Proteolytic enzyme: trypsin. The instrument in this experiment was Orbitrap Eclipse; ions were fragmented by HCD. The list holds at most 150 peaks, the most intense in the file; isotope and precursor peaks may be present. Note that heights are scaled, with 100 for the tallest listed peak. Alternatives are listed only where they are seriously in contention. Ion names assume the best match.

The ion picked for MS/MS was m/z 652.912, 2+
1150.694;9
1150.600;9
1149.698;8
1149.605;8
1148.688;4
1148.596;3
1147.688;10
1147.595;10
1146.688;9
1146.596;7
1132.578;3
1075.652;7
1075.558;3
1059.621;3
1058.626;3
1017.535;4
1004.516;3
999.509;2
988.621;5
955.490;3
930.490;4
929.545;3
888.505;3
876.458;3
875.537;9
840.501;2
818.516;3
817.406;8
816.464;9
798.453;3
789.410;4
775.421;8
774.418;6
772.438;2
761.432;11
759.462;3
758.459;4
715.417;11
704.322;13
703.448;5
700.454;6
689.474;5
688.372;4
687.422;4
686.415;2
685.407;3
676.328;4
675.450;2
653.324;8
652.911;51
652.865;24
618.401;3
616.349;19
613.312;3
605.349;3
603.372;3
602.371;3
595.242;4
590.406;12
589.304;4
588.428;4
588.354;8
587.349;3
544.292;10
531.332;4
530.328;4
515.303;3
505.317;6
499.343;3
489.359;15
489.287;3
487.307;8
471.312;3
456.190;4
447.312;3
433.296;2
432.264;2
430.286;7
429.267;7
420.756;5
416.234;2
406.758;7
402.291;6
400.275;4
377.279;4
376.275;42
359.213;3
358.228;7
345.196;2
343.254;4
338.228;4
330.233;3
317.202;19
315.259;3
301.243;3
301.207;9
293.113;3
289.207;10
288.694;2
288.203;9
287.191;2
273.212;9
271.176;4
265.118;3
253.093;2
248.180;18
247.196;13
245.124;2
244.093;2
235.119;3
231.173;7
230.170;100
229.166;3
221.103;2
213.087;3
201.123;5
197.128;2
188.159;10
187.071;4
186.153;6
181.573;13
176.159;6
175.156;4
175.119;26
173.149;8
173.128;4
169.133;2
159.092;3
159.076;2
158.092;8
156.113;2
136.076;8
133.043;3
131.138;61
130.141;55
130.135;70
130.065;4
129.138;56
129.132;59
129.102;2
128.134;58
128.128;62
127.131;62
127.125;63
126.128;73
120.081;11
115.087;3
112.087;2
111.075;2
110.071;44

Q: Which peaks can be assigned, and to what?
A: reporter 126.128; reporter 127.125; reporter 127.131; reporter 128.128; reporter 128.134; reporter 129.132; reporter 129.138; reporter 130.135; reporter 130.141; reporter 131.138; tag ion 230.170; tag ion 13C 231.173; a1 289.207; b1 317.202; y1 376.275; y1 13C 377.279; a2 402.291; y6-H2O++ 429.267; b2 430.286; b3 487.307; y2 489.359; a4 588.354; y3 590.406; b4 616.349; parent++ 652.911; a5 687.422; y4 689.474; b5 715.417; b6-H2O 798.453; b6 816.464; y5 818.516; y6 875.537; b7 929.545; y7 988.621

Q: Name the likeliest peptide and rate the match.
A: [TMT6plex]-SIGEVTLK[TMT6plex] (prob. 99%)

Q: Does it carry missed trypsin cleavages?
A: There are none.